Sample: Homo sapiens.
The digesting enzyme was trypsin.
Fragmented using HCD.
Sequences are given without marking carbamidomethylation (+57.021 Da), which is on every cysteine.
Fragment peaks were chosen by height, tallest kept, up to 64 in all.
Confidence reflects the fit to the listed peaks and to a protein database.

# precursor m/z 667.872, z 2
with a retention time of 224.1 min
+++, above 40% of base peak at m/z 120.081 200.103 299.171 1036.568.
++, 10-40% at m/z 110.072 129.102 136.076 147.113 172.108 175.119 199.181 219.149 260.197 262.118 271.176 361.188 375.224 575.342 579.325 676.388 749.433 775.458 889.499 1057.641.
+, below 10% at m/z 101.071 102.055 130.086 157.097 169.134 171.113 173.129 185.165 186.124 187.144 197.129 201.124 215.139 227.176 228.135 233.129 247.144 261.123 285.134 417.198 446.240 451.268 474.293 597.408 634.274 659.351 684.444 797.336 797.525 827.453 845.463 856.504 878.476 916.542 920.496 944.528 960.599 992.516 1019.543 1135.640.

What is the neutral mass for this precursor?
Take the m/z, subtract 1.00728, multiply what remains by 2, and you get 1333.729 Da.

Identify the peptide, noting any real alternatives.
#1 (+43.01)-GVVFNVTTVDLK	0.99

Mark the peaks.
y1 147.113, y2 260.197, y3 375.224, y4 474.293, y5 575.342, y6 676.388, y7 775.458, y8 889.499, y9 1036.568, y10 1135.640, b2 200.103, b3 299.171, b4 446.240, b6 659.351, y1-H2O 129.102, y1-NH3 130.086, y9-NH3 1019.543, a2 172.108, a3 271.176, int(VT-CO) 173.129, int(VT) 201.124, int(VF-CO) 219.149, int(VF) 247.144, int(FN) 262.118, int(VFN) 361.188, int(TTVD) 417.198, imm(F) 120.081
Probable co-eluting peptide: RPNPPPVSVPYLSPLVLR (3+), giving y1 175.119, y5 597.408, y6 684.444, y7 797.525, b8 845.463, b9 944.528, y9 1057.641